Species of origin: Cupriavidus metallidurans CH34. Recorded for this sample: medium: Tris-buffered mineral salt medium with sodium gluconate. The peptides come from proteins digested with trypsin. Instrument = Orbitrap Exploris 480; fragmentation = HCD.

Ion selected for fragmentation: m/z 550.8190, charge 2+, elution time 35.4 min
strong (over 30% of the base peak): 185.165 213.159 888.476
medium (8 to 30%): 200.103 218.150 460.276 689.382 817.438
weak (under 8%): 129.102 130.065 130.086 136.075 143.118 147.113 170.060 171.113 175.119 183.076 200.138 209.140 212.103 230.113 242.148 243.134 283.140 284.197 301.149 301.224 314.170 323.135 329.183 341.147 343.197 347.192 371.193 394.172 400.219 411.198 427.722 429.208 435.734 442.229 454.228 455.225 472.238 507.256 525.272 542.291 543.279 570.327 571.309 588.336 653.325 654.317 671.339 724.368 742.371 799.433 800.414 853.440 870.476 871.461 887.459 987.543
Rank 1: LVAQTQLEAK
Confidence: very strong, 99%
Mods: none
Bonds covered: 9 of 9
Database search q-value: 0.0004
Species: Cupriavidus metallidurans
Termini: one end was not made by the enzyme
Stretches of unproven order: none
Peak labels:
- y1-H2O, 129.102
- y1-NH3, 130.086
- int(VA-CO), 143.118
- y1, 147.113
- int(VA), 171.113
- a2, 185.165
- int(AQ), 200.103
- y2-H2O, 200.138
- int(QT-H2O), 212.103
- b2, 213.159
- y2, 218.150
- int(QT), 230.113
- int(QL), 242.148
- int(LE), 243.134
- int(AQT-H2O), 283.140
- b3, 284.197
- int(AQT), 301.149
- int(LEA), 314.170
- y3-H2O, 329.183
- int(TQL), 343.197
- y3, 347.192
- int(QLE), 371.193
- y7-H2O(2+), 400.219
- int(AQTQ), 429.208
- y8-H2O(2+), 435.734
- int(QLEA), 442.229
- y4, 460.276
- int(TQLE), 472.238
- y5-H2O, 570.327
- y5-NH3, 571.309
- y5, 588.336
- y6, 689.382
- y7-H2O, 799.433
- y7-NH3, 800.414
- y7, 817.438
- y8, 888.476
- y9, 987.543